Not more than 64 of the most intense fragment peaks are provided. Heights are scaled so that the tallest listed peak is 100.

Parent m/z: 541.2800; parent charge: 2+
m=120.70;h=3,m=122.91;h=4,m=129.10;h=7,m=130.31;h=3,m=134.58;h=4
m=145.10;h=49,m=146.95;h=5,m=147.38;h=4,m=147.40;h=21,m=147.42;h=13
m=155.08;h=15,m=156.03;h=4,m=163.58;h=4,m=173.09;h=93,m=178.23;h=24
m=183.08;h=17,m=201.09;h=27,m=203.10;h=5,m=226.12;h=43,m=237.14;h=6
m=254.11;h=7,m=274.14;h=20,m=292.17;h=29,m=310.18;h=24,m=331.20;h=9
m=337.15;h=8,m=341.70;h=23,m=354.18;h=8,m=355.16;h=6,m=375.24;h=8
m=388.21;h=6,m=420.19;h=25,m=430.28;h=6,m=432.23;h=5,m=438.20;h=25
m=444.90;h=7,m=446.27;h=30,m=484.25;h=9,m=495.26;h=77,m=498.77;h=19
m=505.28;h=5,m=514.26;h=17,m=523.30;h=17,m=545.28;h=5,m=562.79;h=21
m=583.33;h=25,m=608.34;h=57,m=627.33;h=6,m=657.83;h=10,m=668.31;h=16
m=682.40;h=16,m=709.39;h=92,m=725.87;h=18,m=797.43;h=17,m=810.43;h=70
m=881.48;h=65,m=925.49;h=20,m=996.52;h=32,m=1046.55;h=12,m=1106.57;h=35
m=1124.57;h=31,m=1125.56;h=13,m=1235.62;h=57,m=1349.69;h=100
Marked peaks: 310.18 y2+ | 495.26 y4+ | 608.34 y5+ | 709.39 y6+ | 810.43 y7+ | 881.48 y8+ | 201.09 b2+ | 129.10 y1-H2O+ | 432.23 y8-H2O++ | 183.08 b2-H2O+ | 254.11 b3-H2O+ | 355.16 b4-H2O+ | 173.09 a2+ | 274.14 ATT internal
Rank 1: EAATTLGQYK (very high)
PTMs: none; Molecular formula: C47H76N12O17; Calculated monoisotopic mass: 1080.5451 Da; Error: +0.3 ppm; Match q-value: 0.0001; From protein: CCR4-NOT transcription complex subunit 10 (LOC113503030, A0A7E5WIT1); Residues: 206-215; Residues whose order the peaks leave open: E1-A2, G7-Q8, Y9-K10

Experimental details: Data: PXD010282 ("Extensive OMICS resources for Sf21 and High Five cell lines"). Species listed for the study: Spodoptera frugiperda and Trichoplusia ni. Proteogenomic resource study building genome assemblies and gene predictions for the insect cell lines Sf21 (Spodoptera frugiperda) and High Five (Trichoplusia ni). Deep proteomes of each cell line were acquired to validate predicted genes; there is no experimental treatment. The sample: strain: High Five; material: cells; extract: tryptic peptides, high pH reversed-phase prefractionated; method: MaxQuant Andromeda peak list, HCD FTMS. Peptides were generated by digestion with trypsin. Note that fragments of known charge are reported as if singly charged.